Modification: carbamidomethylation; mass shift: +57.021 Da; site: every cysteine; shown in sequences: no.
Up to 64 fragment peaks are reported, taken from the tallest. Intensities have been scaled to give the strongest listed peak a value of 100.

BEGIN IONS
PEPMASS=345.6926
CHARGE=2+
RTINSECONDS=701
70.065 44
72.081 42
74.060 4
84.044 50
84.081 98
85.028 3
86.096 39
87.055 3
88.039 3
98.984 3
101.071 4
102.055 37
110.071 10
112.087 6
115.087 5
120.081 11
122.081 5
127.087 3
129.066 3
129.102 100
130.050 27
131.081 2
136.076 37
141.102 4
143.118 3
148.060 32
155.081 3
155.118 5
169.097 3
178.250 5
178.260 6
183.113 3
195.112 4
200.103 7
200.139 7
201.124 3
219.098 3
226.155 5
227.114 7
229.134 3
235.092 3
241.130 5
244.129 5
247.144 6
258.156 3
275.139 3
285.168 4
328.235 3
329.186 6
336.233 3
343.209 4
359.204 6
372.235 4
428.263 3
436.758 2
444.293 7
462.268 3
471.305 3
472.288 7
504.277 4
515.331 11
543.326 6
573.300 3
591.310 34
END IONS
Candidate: unknown
Observed mass: 689.371 Da

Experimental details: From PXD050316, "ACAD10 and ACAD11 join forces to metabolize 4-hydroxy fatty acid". The sample material stems from Homo sapiens. The study examines how ACAD10 and ACAD11 metabolize 4-hydroxy fatty acids and how ACAD10 is internally cleaved during maturation. This dataset contains proteomic analysis of HA-tagged ACAD10 pulled down from HepG2 cells, used to map the internal cleavage site of ACAD10 by searching with trypsin or GluC (semi-specific) digestion settings. Recorded for this sample: material: cell lysate affinity pull-down; extract: anti-HA pull-down. Proteins were proteolysed with Glu-C. These are HCD spectra acquired on Orbitrap Fusion Lumos.